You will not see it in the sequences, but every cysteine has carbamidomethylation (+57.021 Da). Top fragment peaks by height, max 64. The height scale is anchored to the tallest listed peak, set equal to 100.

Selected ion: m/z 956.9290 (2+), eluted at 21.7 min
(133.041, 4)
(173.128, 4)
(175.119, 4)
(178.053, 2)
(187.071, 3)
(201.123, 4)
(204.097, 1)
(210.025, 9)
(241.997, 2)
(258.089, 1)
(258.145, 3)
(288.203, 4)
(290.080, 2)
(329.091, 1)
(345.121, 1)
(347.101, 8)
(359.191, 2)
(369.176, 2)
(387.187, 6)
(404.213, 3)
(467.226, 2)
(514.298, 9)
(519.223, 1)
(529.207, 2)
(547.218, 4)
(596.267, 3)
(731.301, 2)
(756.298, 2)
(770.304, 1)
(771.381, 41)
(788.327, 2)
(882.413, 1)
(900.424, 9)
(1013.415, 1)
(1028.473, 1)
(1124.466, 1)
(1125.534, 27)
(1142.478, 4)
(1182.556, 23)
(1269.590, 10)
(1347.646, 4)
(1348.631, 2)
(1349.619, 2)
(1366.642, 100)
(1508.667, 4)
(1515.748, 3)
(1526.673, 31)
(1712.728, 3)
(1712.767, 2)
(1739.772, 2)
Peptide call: SLGECPSGPQEPCPELR
Assignment confidence: very strong
Elemental formula: C78H125N23O29S2; Intensity explained: 91%; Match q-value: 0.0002; Order not fixed by the main ion series: S1-L2, P12-C13, P14-E15
What each peak is: 133.04 (immonium C(cam)); 173.13 (a2); 175.12 (y1); 187.07 (int GE); 201.12 (b2); 258.09 (int CP); 258.15 (b3); 288.20 (y2); 290.08 (int EC); 329.09 (int GEC-H2O); 345.12 (int CPS); 347.10 (int GEC); 359.19 (a4); 369.18 (b4-H2O); 387.19 (b4); 467.23 (int PSGPQ); 514.30 (y4); 519.22 (a5); 529.21 (b5-H2O); 547.22 (b5); 596.27 (int PSGPQE); 731.30 (b7); 771.38 (y6); 788.33 (b8); 882.41 (y7-H2O); 900.42 (y7); 1028.47 (y8); 1124.47 (b11-H2O); 1125.53 (y9); 1142.48 (b11); 1182.56 (y10); 1269.59 (y11); 1348.63 (y12-H2O); 1349.62 (y12-NH3); 1366.64 (y12); 1508.67 (y13-H2O); 1526.67 (y13); 1712.73 (y15)

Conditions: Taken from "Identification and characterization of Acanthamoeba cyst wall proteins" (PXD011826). The sample was prepared from Acanthamoeba castellanii str. Neff. Sample conditions: strain: Neff; material: purified mature cyst walls. Proteolysis was carried out with trypsin.